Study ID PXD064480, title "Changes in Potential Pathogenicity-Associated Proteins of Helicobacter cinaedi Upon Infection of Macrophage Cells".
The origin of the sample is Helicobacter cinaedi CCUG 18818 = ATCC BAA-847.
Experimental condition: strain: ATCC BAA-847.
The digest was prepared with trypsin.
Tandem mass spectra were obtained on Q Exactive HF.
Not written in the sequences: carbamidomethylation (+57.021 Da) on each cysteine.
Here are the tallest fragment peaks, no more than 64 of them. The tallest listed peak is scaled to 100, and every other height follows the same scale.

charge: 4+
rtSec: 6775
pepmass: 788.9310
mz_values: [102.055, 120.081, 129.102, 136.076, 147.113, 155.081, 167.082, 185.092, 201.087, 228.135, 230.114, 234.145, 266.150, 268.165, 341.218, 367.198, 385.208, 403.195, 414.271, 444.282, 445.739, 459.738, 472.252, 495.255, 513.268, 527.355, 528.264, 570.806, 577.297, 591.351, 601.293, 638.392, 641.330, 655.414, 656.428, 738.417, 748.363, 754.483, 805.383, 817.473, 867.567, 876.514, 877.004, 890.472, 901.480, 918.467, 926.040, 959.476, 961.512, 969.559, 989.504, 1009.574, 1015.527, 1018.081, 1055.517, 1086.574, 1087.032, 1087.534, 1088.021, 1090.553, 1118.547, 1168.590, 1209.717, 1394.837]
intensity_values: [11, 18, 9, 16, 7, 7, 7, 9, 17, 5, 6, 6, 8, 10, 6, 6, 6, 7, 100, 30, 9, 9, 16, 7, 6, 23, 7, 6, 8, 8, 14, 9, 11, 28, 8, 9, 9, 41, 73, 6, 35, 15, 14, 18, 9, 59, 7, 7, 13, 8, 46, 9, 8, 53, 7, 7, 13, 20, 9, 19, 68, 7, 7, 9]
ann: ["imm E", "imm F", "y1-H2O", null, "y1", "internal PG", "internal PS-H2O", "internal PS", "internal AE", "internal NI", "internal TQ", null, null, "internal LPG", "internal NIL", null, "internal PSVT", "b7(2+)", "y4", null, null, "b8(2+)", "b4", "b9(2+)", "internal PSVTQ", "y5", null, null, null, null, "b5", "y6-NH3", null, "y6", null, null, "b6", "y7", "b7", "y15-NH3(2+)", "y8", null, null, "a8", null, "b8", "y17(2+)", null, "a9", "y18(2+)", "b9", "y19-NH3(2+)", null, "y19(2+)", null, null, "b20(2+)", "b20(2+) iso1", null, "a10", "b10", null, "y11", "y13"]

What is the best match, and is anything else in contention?
SRLDEFGLAEPSVTQQGKDNILVQLPGIK (firm, 99%)

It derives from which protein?
Protein translocase subunit SecD (secD, A0AAI8QGP3), residues 156 to 184.

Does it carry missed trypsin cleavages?
Missed sites: 2, after R2 and K18.

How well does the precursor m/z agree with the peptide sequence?
The calculated m/z comes out at 788.9292, for an error of +2.3 ppm.